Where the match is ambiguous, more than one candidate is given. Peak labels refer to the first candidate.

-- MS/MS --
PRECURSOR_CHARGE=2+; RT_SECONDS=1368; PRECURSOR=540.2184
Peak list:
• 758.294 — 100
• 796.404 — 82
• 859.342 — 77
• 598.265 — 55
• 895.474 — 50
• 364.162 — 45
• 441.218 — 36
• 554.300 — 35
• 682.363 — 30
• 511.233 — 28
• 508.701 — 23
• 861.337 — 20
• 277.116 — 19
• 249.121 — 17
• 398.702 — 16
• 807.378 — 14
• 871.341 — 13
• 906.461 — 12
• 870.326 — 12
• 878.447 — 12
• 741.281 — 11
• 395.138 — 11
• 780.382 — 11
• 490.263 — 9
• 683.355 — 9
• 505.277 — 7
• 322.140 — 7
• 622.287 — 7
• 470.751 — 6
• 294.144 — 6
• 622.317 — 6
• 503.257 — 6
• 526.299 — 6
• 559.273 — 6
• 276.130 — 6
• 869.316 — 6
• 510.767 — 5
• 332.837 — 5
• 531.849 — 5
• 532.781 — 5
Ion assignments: y3 (364.162) | y4 (511.233) | y5 (598.265) | y6 (758.294) | y7 (859.342) | b2 (322.140) | a2 (294.144) | C(cam)SF internal (395.138)
Peptide call: (cam)-YTC(cam)SFC(cam)GK (highly likely)
PTMs: carbamidomethylation on the N-terminus, carbamidomethylation on C3 and carbamidomethylation on C6
Molecular formula: C45H66N12O15S2
Calculated mass: 1078.4212 Da
Intensity explained: 39%
Bonds covered: 5 of 7
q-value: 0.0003
Neutral mass: 1078.422 Da

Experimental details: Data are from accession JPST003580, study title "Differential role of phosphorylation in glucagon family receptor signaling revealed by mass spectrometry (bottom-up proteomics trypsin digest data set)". Material from Homo sapiens was analysed. Proteins were digested with trypsin.